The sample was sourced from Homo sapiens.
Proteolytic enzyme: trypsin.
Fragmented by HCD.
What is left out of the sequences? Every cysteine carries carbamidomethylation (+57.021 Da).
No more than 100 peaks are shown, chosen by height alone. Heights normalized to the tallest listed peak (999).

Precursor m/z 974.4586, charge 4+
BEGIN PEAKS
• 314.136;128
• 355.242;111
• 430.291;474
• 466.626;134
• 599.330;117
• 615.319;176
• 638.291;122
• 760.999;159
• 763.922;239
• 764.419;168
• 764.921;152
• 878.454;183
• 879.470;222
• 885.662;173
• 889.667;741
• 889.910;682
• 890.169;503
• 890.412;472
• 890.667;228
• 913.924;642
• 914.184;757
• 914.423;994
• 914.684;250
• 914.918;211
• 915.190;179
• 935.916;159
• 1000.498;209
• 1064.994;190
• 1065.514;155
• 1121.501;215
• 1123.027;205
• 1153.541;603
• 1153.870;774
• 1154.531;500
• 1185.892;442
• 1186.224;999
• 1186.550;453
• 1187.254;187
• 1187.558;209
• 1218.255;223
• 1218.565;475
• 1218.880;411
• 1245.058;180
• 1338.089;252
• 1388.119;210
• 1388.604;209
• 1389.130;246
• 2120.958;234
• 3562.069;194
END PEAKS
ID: ELPPPSEEIKTGEDEDEEDNDALLKENESPDVRR [90%]
Formula: C161H256N44O68; Theoretical neutral mass: 3893.7927 Da; Precursor error: +3.2 ppm; Share of listed intensity explained: 49%; Protein: THO complex subunit 1 (THOC1, Q96FV9); Neutral mass: 3893.805 Da; Order taken from the database: E1-L2, P5-K10, T11-D16, E18-D19, N20-D21, A22-L24, K25-D31, V32-R34
Assignments: 314.136 = internal PSE, 430.291 = y3, 615.319 = y10^2, 763.922 = y13^2, 764.419 = y13^2+i, 764.921 = y13^2+2i, 878.454 = y15^2, 889.667 = y31^4, 889.910 = y31^4+i, 913.924 = y32^4, 1000.498 = y17^2, 1064.994 = y18^2, 1153.541 = y30^3, 1153.870 = y30^3+i, 1185.892 = y31^3, 1186.224 = y31^3+i, 1186.550 = y31^3+2i, 1218.255 = y32^3, 1388.119 = y24^2, 1389.130 = b25-NH3^2